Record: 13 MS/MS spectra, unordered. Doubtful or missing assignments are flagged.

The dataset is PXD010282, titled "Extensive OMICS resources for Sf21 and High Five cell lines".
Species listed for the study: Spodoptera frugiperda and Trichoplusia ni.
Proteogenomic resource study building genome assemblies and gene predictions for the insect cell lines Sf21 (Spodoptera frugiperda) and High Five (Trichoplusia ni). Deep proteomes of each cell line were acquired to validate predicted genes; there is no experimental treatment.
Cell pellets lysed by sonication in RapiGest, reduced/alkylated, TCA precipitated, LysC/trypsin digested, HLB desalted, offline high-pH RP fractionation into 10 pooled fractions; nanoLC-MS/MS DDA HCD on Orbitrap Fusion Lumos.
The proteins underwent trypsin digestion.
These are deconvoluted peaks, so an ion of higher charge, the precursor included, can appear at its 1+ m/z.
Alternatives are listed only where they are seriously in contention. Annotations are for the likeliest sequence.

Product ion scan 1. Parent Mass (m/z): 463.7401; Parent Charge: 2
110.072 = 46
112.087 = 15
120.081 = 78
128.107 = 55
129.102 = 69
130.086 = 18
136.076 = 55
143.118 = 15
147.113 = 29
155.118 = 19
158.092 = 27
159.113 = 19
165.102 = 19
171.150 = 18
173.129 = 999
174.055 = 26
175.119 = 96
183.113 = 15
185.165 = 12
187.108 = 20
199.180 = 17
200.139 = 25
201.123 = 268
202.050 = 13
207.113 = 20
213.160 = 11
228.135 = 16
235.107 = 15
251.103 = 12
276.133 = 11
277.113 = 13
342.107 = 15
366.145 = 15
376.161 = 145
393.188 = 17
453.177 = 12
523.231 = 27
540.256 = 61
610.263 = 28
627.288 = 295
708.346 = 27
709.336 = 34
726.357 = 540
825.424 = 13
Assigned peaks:
- 175.119: y1 +R
- 393.188: y2 +W[+31.9898]
- 540.256: y3 +F
- 627.288: y4 +S
- 726.357: y5 +V
- 825.424: y6 +V
- 201.123: b2 +TV
- 158.092: y1-NH3
- 376.161: y2-NH3
- 523.231: y3-NH3
- 610.263: y4-NH3
- 708.346: y5-H2O
- 709.336: y5-NH3
- 183.113: b2-H2O
- 173.129: a2
- 159.113: VS-CO internal
- 187.108: VS internal
- 207.113: SF-CO internal
- 235.107: SF internal
- 366.145: FW[+31.9898] internal
- 453.177: SFW[+31.9898] internal
- 112.087: imm(R-NH3)
- 120.081: imm(F)
Candidates, best first:
1. TVVSFW[+31.9898]R	90%

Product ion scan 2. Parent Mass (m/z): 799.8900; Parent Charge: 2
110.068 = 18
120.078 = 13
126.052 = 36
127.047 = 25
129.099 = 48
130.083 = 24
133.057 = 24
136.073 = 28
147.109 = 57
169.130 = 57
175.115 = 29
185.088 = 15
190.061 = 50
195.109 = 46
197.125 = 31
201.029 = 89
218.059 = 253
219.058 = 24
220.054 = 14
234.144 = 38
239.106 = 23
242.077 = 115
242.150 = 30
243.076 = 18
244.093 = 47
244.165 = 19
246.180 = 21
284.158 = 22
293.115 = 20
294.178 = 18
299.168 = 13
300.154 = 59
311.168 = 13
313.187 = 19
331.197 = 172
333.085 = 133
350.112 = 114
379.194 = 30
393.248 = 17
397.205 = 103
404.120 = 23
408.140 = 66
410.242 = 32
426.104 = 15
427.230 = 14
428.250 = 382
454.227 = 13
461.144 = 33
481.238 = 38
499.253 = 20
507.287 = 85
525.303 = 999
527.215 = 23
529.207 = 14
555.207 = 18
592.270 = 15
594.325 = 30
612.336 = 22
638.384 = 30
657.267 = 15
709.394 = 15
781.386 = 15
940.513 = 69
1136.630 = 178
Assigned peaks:
- 234.144: y2 +SK
- 331.197: y3 +P
- 428.250: y4 +P
- 525.303: y5 +P
- 638.384: y6 +L
- 940.513: y9 +SNT
- 1136.630: y11 +PV
- 218.059: b2 +GC[+57.0215]
- 333.085: b3 +D
- 461.144: b4 +Q
- 657.267: b6 +PV
- 313.187: y3-H2O
- 410.242: y4-H2O
- 507.287: y5-H2O
- 244.093: DQ internal
- 284.158: PVS internal
- 404.120: C[+57.0215]DQ internal
- 499.253: PVSNT internal
- 612.336: PVSNTL internal
Candidates, best first:
1. GC[+57.0215]DQPVSNTLPPPSK at M+2	99%

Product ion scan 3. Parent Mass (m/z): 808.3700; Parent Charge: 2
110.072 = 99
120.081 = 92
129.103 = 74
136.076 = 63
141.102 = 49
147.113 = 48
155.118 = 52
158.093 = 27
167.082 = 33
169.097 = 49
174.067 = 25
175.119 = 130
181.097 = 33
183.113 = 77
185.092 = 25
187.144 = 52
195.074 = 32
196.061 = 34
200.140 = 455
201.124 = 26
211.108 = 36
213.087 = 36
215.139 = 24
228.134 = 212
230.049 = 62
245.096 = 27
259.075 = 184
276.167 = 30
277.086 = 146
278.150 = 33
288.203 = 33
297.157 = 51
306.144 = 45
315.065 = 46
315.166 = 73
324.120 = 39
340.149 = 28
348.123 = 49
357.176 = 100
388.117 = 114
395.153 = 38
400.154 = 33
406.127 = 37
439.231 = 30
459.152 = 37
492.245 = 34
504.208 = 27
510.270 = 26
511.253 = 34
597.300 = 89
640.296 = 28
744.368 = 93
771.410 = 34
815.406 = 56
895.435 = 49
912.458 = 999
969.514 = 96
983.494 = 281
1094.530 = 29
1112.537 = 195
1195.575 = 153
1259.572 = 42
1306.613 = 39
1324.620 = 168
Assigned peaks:
- 175.119: y1 +R
- 276.167: y2 +T
- 439.231: y3 +Y
- 510.270: y4 +A
- 597.300: y5 +S
- 744.368: y6 +F
- 815.406: y7 +A
- 912.458: y8 +P
- 983.494: y9 +A
- 1112.537: y10 +E
- 1259.572: y11 +M[+15.9949]
- 228.134: b2 +NI
- 357.176: b3 +E
- 504.208: b4 +M[+15.9949]
- 158.093: y1-NH3
- 895.435: y8-NH3
- 1094.530: y10-H2O
- 1195.575: y11-CH4SO
- 1324.620: y12-CH4SO
- 211.108: b2-NH3
- 340.149: b3-NH3
- 640.296: b6-CH4SO
- 200.140: a2
- 141.102: AP-CO internal
- 169.097: AP internal
- 259.075: EM[+15.9949]-H2O internal
- 277.086: EM[+15.9949] internal
- 306.144: AFS internal
- 348.123: M[+15.9949]EA internal
- 388.117: EM[+15.9949]E-H2O internal
- 406.127: EM[+15.9949]E internal
- 120.081: imm(F)
- 136.076: imm(Y)
Candidates, best first:
1. NIEM[+15.9949]EAPAFSAYTR	90%

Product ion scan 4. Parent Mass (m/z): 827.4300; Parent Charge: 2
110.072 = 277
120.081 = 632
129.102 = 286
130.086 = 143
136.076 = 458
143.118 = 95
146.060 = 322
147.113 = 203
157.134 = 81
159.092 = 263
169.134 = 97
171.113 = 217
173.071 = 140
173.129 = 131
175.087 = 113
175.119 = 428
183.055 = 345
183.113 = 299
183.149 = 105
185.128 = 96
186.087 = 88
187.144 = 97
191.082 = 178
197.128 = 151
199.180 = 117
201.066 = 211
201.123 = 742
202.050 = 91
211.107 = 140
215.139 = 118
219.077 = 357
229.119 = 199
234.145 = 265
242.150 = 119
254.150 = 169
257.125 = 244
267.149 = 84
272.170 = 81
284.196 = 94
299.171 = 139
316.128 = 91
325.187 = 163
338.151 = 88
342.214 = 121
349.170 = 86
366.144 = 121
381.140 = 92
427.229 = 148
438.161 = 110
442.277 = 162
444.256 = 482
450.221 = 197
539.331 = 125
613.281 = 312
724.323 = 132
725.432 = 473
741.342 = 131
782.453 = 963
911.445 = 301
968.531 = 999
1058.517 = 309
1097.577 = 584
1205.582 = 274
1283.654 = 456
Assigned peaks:
- 175.119: y1 +R
- 444.256: y4 +PTA
- 725.432: y7 +PAL
- 782.453: y8 +G
- 968.531: y9 +W
- 1097.577: y10 +E
- 1283.654: y11 +W
- 171.113: b2 +LG
- 242.150: b3 +A
- 299.171: b4 +G
- 427.229: y4-NH3
- 539.331: y5-H2O
- 143.118: a2
- 186.087: GAG internal
- 257.125: GAGA internal
- 159.092: imm(W)
Candidates, best first:
1. LGAGAWEWGPALPTAR at M+1	99%

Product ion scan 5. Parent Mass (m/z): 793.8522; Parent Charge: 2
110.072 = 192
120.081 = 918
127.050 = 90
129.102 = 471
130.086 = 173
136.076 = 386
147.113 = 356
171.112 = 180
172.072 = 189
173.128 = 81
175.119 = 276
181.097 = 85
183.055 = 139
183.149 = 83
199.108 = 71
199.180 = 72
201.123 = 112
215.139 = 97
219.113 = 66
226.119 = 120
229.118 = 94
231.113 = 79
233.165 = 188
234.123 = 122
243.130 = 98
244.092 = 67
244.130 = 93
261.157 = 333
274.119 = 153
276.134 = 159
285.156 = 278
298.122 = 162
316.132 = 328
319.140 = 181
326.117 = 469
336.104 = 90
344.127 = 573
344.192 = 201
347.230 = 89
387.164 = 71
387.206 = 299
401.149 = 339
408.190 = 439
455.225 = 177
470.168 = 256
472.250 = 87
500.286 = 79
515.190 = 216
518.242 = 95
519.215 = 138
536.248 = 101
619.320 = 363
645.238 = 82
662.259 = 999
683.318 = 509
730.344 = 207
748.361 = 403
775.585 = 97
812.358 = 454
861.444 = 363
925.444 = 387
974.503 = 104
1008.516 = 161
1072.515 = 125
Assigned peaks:
- 147.113: y1 +K
- 261.157: y2 +N
- 408.190: y3 +M[+15.9949]
- 536.248: y4 +Q
- 683.318: y5 +F
- 812.358: y6 +E
- 925.444: y7 +L
- 1072.515: y8 +F
- 344.127: b3 +C[+39.9949]SI
- 401.149: b4 +G
- 515.190: b5 +N
- 662.259: b6 +F
- 129.102: y1-H2O
- 130.086: y1-NH3
- 244.130: y2-NH3
- 344.192: y3-CH4SO
- 472.250: y4-CH4SO
- 518.242: y4-H2O
- 619.320: y5-CH4SO
- 748.361: y6-CH4SO
- 861.444: y7-CH4SO
- 1008.516: y8-CH4SO
- 326.117: b3-H2O
- 645.238: b6-NH3
- 316.132: a3
- 171.112: IG internal
- 172.072: GN internal
- 173.128: SI-CO internal
- 201.123: SI internal
- 276.134: FQ internal
- 285.156: IGN internal
- 319.140: GNF internal
- 120.081: imm(F)
Candidates, best first:
1. C[+39.9949]SIGNFLEFQM[+15.9949]NK	70%
2. something unlisted	30%

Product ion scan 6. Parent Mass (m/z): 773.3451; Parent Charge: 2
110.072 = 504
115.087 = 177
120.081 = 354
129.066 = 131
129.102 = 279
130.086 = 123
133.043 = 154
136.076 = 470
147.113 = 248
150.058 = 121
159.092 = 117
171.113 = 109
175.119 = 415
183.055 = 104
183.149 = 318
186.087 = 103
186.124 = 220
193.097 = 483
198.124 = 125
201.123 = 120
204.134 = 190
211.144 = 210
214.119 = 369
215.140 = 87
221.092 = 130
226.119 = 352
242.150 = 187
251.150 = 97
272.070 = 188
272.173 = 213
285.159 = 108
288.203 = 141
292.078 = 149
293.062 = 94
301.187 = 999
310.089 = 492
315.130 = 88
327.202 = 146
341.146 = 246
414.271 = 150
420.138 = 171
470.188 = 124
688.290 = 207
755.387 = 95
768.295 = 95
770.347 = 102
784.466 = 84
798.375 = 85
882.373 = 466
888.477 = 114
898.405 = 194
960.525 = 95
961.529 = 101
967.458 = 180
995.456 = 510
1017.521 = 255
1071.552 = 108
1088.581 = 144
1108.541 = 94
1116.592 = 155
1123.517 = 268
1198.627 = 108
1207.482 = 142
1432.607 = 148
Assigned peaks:
- 150.058: y1 +M
- 310.089: y2 +C[+57.0215]
- 688.290: y5 +HLQ
- 1207.482: y9
- 1432.607: y11 +PQ
- 211.144: b2 +LP
- 995.456: b8
- 1108.541: b9 +L
- 292.078: y2-H2O
- 420.138: y3-H2O
- 183.149: a2
- 967.458: a8
- 341.146: PQD internal
- 470.188: PQDE internal
- 110.072: imm(H)
- 120.081: imm(F)
- 133.043: imm(C(cam))
Candidates, best first:
1. LPQDEQFHLQC[+57.0215]M	99%

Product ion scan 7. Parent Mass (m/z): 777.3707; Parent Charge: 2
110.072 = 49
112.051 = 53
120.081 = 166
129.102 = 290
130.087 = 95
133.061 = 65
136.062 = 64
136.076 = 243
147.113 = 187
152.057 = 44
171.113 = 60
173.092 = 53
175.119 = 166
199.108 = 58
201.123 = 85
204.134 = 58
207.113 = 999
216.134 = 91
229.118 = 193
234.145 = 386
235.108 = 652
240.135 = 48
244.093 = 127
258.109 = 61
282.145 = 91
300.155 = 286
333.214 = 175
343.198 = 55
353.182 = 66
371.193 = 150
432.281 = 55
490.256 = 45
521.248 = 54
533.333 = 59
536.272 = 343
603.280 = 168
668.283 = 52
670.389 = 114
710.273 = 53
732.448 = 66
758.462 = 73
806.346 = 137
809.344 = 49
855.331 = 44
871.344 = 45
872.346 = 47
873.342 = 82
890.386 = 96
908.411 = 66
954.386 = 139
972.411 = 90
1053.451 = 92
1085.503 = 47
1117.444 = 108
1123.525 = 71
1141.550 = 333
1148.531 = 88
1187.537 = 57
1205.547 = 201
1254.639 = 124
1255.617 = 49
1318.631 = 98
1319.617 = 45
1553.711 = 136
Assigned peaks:
- 147.113: y1 +K
- 234.145: y2 +S
- 333.214: y3 +V
- 432.281: y4 +V
- 533.333: y5 +T
- 670.389: y6 +H
- 1148.531: y10
- 1205.547: y11 +G
- 603.280: y11^2+
- 1318.631: y12 +I
- 235.108: b2 +SF
- 129.102: y1-H2O
- 130.087: y1-NH3
- 216.134: y2-H2O
- 1141.550: y11-CH4SO
- 1187.537: y11-H2O
- 1254.639: y12-CH4SO
- 207.113: a2
- 171.113: IG internal
- 201.123: TV internal
- 110.072: imm(H)
- 120.081: imm(F)
Candidates, best first:
1. SFIGSEM[+15.9949]DHTVVSK at M+1	99%

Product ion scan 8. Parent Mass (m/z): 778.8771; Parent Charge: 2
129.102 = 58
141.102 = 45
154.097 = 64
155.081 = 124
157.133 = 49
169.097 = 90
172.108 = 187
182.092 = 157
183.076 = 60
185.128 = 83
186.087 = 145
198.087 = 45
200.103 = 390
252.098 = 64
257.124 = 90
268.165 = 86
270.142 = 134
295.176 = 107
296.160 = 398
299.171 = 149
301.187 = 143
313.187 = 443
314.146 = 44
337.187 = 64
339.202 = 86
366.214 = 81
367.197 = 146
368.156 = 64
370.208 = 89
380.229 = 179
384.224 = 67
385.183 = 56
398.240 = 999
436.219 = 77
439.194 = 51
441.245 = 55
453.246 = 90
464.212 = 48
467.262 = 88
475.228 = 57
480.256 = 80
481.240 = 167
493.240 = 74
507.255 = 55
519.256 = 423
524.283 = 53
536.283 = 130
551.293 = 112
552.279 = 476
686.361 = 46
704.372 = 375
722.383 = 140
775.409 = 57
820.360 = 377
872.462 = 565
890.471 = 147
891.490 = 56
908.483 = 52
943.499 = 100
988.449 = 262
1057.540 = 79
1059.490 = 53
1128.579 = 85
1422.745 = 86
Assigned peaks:
- 301.187: y3 +PGK
- 398.240: y4 +P
- 820.360: y8
- 988.449: y10 +PA
- 1059.490: y11 +A
- 200.103: b2 +QA
- 313.187: b3 +L
- 384.224: b4 +A
- 129.102: y1-H2O
- 380.229: y4-H2O
- 467.262: y5-H3PO4
- 722.383: y8-H3PO4
- 890.471: y10-H3PO4
- 182.092: b2-H2O
- 183.076: b2-NH3
- 295.176: b3-H2O
- 296.160: b3-NH3
- 366.214: b4-H2O
- 367.197: b4-NH3
- 480.256: b5-H2O
- 481.240: b5-NH3
- 551.293: b6-H2O
- 552.279: b6-NH3
- 172.108: a2
- 141.102: AP-CO internal
- 155.081: PG internal
- 157.133: AL-CO internal
- 169.097: AP internal
- 185.128: AL internal
- 186.087: AN internal
- 257.124: ANA internal
- 299.171: LAN internal
- 337.187: APAP internal
- 370.208: ALAN internal
Candidates, best first:
1. QALANAPAPASS[+79.9663]PPGK	95%
2. QALANAPAPAS[+79.9663]SPPGK	5%
Too few site-determining ions to place the modification firmly.

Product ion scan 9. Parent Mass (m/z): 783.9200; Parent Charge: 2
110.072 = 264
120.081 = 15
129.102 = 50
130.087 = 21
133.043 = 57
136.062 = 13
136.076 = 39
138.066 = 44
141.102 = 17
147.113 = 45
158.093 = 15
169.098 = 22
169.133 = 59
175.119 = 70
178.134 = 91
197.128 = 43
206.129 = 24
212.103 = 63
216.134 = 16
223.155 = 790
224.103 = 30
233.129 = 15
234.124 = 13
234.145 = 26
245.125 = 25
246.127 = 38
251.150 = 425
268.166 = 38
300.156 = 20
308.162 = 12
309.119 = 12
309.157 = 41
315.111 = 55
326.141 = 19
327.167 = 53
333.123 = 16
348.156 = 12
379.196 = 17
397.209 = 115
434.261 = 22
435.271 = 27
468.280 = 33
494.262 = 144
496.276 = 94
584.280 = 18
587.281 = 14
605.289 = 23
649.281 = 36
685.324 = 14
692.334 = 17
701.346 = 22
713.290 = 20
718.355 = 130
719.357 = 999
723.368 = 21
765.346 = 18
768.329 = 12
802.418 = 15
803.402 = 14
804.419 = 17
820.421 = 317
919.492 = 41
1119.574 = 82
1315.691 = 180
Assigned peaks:
- 147.113: y1 +K
- 234.145: y2 +S
- 397.209: y3 +Y
- 494.262: y4 +P
- 723.368: y6 +TQ
- 820.421: y7 +P
- 919.492: y8 +V
- 1119.574: y10 +AE
- 1315.691: y12 +PV
- 251.150: b2 +HI
- 129.102: y1-H2O
- 130.087: y1-NH3
- 216.134: y2-H2O
- 379.196: y3-H2O
- 605.289: y5-NH3
- 802.418: y7-H2O
- 803.402: y7-NH3
- 223.155: a2
- 169.133: PV-CO internal
- 197.128: PV internal
- 268.166: PVA internal
- 300.156: VAE internal
- 309.157: PTQ-H2O internal
- 327.167: PTQ internal
- 348.156: PYS internal
- 496.276: PVAEV internal
- 587.281: PTQPY internal
- 110.072: imm(H)
- 136.076: imm(Y)
Candidates, best first:
1. HIPVAEVPTQPYSK at M+1	99%

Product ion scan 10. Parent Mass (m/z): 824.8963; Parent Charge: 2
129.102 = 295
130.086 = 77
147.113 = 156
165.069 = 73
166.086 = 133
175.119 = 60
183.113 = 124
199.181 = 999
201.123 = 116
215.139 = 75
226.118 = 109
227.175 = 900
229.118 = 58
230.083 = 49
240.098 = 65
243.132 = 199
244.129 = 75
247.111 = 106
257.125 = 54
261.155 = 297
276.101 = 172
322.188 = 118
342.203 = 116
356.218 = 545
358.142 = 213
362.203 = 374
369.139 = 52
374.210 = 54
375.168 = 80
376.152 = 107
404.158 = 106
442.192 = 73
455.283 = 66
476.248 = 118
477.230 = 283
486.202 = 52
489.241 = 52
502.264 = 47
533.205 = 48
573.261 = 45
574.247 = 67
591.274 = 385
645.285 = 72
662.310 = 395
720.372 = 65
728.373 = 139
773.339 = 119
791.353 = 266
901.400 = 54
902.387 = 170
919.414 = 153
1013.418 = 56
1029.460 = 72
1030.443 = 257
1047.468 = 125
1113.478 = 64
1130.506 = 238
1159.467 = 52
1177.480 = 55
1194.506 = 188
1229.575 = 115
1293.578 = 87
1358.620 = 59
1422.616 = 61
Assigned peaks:
- 147.113: y1 +K
- 261.155: y2 +N
- 362.203: y3 +T
- 477.230: y4 +N[+0.9840]
- 591.274: y5 +N
- 662.310: y6 +A
- 791.353: y7 +E
- 919.414: y8 +Q
- 1047.468: y9 +Q
- 1194.506: y10 +M[+15.9949]
- 1293.578: y11 +V
- 1422.616: y12 +E
- 227.175: b2 +IL
- 356.218: b3 +E
- 455.283: b4 +V
- 129.102: y1-H2O
- 130.086: y1-NH3
- 244.129: y2-NH3
- 573.261: y5-H2O
- 574.247: y5-NH3
- 645.285: y6-NH3
- 773.339: y7-H2O
- 901.400: y8-H2O
- 902.387: y8-NH3
- 1029.460: y9-H2O
- 1030.443: y9-NH3
- 1130.506: y10-CH4SO
- 1177.480: y10-NH3
- 1229.575: y11-CH4SO
- 1358.620: y12-CH4SO
- 199.181: a2
- 201.123: EV-CO internal
- 215.139: LE-CO internal
- 229.118: EV internal
- 243.132: LE internal
- 247.111: VM[+15.9949] internal
- 257.125: QQ internal
- 276.101: M[+15.9949]Q internal
- 342.203: LEV internal
- 358.142: EVM[+15.9949]-H2O internal
- 375.168: VM[+15.9949]Q internal
- 376.152: EVM[+15.9949] internal
- 404.158: M[+15.9949]QQ internal
- 489.241: LEVM[+15.9949] internal
- 533.205: M[+15.9949]QQE internal
Candidates, best first:
1. ILEVM[+15.9949]QQEANN[+0.9840]TNK	95%

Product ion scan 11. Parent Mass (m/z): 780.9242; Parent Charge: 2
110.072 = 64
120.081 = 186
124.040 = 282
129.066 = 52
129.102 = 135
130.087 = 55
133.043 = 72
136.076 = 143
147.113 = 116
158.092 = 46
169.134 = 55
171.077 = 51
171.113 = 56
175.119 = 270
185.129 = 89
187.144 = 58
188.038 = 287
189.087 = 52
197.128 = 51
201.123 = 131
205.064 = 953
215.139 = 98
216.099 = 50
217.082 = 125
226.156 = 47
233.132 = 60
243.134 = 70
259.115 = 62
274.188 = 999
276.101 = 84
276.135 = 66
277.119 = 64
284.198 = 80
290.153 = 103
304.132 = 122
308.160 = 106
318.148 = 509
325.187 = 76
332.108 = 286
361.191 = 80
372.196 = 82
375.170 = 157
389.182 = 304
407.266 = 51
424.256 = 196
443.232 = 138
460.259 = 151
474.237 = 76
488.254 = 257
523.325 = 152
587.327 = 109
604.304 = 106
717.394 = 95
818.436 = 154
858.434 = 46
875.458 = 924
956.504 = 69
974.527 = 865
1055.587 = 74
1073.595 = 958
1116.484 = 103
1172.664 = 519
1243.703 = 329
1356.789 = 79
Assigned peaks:
- 175.119: y1 +R
- 274.188: y2 +V
- 604.304: y5 +TND
- 717.394: y6 +I
- 818.436: y7 +T
- 875.458: y8 +G
- 974.527: y9 +V
- 1073.595: y10 +V
- 1172.664: y11 +V
- 1243.703: y12 +A
- 1356.789: y13 +I
- 205.064: b2 +GM[+15.9949]
- 318.148: b3 +I
- 389.182: b4 +A
- 488.254: b5 +V
- 587.327: b6 +V
- 158.092: y1-NH3
- 858.434: y8-NH3
- 1055.587: y10-H2O
- 325.187: b4-CH4SO
- 424.256: b5-CH4SO
- 523.325: b6-CH4SO
- 290.153: a3
- 361.191: a4
- 460.259: a5
- 171.113: AV internal
- 185.129: IA internal
- 187.144: TI-CO internal
- 197.128: TI-H2O internal
- 215.139: TI internal
- 216.099: TN internal
- 284.198: IAV internal
Candidates, best first:
1. GM[+15.9949]IAVVVGTITNDVR	99%

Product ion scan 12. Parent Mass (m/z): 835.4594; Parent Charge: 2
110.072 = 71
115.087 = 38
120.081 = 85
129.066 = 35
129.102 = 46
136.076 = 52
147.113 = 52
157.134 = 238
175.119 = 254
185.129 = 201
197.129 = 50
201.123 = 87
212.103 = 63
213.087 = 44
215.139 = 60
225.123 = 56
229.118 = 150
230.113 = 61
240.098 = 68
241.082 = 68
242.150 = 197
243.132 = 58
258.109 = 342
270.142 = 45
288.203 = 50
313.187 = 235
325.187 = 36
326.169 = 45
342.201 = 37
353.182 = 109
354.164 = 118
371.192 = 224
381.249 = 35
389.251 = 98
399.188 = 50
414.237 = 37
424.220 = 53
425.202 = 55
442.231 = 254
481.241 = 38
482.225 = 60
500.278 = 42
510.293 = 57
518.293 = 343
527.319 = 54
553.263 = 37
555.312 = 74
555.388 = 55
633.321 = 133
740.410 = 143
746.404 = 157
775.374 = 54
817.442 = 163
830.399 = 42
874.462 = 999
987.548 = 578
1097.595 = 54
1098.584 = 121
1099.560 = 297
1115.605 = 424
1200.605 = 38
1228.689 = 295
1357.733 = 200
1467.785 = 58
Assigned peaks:
- 175.119: y1 +R
- 288.203: y2 +I
- 389.251: y3 +T
- 518.293: y4 +E
- 633.321: y5 +D
- 746.404: y6 +L
- 817.442: y7 +A
- 874.462: y8 +G
- 987.548: y9 +L
- 1115.605: y10 +Q
- 1228.689: y11 +L
- 1357.733: y12 +E
- 185.129: b2 +AL
- 313.187: b3 +Q
- 442.231: b4 +E
- 555.312: b5 +L
- 500.278: y4-H2O
- 1097.595: y10-H2O
- 1098.584: y10-NH3
- 1467.785: y13-H2O
- 424.220: b4-H2O
- 425.202: b4-NH3
- 157.134: a2
- 414.237: a4
- 527.319: a5
- 129.066: GA internal
- 197.129: TI-H2O internal
- 201.123: LD-CO internal
- 215.139: TI internal
- 225.123: EL-H2O internal
- 229.118: LD internal
- 230.113: QE-CO internal
- 240.098: QE-H2O internal
- 242.150: LQ internal
- 243.132: EL internal
- 258.109: QE internal
- 353.182: LQE-H2O internal
- 371.192: LQE internal
Candidates, best first:
1. ALQELQLGALDETIR	99%

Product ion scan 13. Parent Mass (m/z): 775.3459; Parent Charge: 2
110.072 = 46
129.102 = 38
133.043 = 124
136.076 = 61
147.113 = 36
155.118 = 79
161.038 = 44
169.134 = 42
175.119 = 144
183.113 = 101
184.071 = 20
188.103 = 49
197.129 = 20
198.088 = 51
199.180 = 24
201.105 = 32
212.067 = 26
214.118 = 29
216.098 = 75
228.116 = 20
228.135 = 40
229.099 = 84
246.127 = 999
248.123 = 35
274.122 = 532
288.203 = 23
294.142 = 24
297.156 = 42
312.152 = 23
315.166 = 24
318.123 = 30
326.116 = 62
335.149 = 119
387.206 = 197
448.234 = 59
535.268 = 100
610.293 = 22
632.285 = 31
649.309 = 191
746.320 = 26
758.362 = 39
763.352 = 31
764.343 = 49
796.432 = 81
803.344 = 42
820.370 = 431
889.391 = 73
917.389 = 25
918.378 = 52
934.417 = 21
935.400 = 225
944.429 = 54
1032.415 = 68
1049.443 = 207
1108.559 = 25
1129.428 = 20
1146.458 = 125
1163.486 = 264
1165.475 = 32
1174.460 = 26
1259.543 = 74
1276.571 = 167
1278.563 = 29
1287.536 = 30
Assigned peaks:
- 175.119: y1 +R
- 335.149: y2 +C[+57.0215]
- 448.234: y3 +L
- 535.268: y4 +S
- 649.309: y5 +N
- 763.352: y6 +N
- 820.370: y7 +G
- 935.400: y8 +N[+0.9840]
- 1049.443: y9 +N
- 1163.486: y10 +N
- 1276.571: y11 +L
- 274.122: b2 +C[+57.0215]L
- 387.206: b3 +L
- 318.123: y2-NH3
- 632.285: y5-NH3
- 746.320: y6-NH3
- 803.344: y7-NH3
- 917.389: y8-H2O
- 918.378: y8-NH3
- 1032.415: y9-NH3
- 1146.458: y10-NH3
- 1259.543: y11-NH3
- 133.043: a1
- 246.127: a2
- 228.135: LN internal
- 297.156: NSL-H2O internal
- 315.166: NSL internal
Candidates, best first:
1. C[+57.0215]LLNNN[+0.9840]GNNSLC[+57.0215]R	99%